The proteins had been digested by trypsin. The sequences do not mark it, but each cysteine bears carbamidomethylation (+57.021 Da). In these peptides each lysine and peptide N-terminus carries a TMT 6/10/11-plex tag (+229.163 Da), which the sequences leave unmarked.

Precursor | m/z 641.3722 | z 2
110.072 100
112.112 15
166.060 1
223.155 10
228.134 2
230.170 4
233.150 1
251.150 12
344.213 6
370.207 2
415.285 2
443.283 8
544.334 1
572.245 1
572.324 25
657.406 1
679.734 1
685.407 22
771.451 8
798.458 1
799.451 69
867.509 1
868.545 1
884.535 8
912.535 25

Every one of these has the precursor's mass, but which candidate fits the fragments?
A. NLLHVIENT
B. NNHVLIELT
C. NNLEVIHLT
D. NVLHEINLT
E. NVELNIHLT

E - NVELNIHLT.

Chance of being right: 0.99
Labelled peaks: {"110.072": "Imm-H", "223.155": "int(IH-CO)", "228.134": "int(LN)", "230.170": "intact tag", "233.150": "y(2)+", "251.150": "int(IH)", "344.213": "b(1)+", "370.207": "y(3)+", "415.285": "a(2)+", "443.283": "b(2)+", "544.334": "a(3)+", "572.324": "b(3)+", "685.407": "b(4)+", "771.451": "a(5)+", "799.451": "b(5)+", "884.535": "a(6)+", "912.535": "b(6)+"}